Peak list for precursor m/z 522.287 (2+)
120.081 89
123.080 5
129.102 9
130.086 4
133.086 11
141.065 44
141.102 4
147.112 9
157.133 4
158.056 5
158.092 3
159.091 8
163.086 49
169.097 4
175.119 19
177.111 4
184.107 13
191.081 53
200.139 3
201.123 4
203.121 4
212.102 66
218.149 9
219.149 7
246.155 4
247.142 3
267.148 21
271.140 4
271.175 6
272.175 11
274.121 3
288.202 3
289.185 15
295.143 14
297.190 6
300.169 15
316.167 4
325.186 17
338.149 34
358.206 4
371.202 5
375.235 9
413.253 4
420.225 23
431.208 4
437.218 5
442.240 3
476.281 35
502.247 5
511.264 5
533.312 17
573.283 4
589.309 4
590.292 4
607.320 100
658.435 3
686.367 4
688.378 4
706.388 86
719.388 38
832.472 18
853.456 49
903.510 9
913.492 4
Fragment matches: 147.112 [y1], 218.149 [y2], 289.185 [y3], 420.225 [y4], 533.312 [y5], 719.388 [y6], 832.472 [y7], 903.510 [y8], 141.065 [b1], 212.102 [b2], 325.186 [b3], 511.264 [b4], 129.102 [y1-H2O], 130.086 [y1-NH3], 200.139 [y2-H2O], 201.123 [y2-NH3], 271.175 [y3-H2O], 184.107 [a2], 297.190 [a3], 274.121 [internal MAA], 316.167 [internal IMA], 413.253 [internal LWI], 431.208 [internal WIM], 502.247 [internal WIMA], 159.091 [W immonium]
Proposed sequence: (carb)-PALWIMAAK 0.99
Calculated monoisotopic mass: 1042.5634 Da
Backbone bonds with an ion: 8 of 8
Source protein: U3 small nucleolar RNA-associated protein 6 homolog (UTP6, Q9NYH9)
Species: Homo sapiens

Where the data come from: Species sampled: Homo sapiens. The sample: run type: fraction series; strain: HEK293; material: cells; dose: 1 mg peptide; fraction: 04. Enzyme: trypsin. Method used for fragmentation: HCD.